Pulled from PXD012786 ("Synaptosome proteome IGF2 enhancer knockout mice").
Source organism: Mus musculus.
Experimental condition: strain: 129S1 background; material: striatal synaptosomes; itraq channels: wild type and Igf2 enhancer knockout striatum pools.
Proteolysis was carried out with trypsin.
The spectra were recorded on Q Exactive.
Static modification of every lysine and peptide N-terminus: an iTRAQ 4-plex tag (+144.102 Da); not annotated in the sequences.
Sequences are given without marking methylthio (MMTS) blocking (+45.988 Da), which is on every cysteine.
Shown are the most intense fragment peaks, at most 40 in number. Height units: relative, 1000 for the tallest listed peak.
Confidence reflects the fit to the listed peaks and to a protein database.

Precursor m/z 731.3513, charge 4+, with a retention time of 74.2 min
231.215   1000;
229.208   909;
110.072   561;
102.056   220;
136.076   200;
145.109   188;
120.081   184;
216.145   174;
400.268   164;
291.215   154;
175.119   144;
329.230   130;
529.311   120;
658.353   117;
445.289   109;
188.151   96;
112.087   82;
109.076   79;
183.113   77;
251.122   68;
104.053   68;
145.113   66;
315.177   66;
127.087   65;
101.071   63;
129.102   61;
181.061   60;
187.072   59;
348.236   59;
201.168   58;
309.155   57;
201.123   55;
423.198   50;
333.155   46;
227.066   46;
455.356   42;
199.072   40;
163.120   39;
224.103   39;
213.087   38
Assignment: ALAEEVEVQDGPNDDGEMFMRPGK, strong, 90%
Modifications: only the fixed ones
Formula: C118[13C]6H196N32[15N]2O43S2
Calculated mass: 2921.3779 Da
Precursor error: -0.6 ppm
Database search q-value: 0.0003
Protein's organism: Mus musculus
Measured neutral mass: 2921.376 Da
Residues whose order the peaks leave open: V6-R21
Fragment matches:
- 291.215: y1
- 348.236: y2
- 445.289: y3
- 216.145: b1
- 329.230: b2
- 400.268: b3
- 529.311: b4
- 658.353: b5
- 188.151: a1
- 101.071: immonium Q
- 102.056: immonium E
- 104.053: immonium M
- 112.087: immonium R-NH3
- 120.081: immonium F
- 145.109: whole tag